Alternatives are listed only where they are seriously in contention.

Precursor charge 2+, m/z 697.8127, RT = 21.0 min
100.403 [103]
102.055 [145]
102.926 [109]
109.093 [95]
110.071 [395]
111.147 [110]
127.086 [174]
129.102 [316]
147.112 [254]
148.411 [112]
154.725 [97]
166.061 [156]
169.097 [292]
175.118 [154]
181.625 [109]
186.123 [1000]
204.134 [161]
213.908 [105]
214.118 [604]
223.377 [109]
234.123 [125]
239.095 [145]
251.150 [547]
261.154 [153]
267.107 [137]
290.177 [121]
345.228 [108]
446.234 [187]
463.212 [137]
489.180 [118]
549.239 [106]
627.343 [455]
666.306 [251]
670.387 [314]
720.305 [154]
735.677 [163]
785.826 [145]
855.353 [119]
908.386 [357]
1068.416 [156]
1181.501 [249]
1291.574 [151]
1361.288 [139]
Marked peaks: 147.11 = y1, 204.13 = y2, 261.15 = y3, 446.23 = y5, 720.31 = y7, 908.39 = y9, 1068.42 = y10, 1181.50 = y11, 214.12 = b2, 129.10 = y1-H2O, 186.12 = a2
Suggested sequence: NVLC(+57.02)STC(+57.02)NGQGGK
Match confidence: confident
Matched intensity: 39% | From protein: DnaJ homolog subfamily A member 2 (DNAJA2, A0A671TQJ4) | Residues: 142-154

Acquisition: Sampled organism(s): Sparus aurata. Sample conditions: material: skin mucus; treatment: hypoxia. The peptides come from proteins digested with trypsin. Instrument of acquisition: Q Exactive.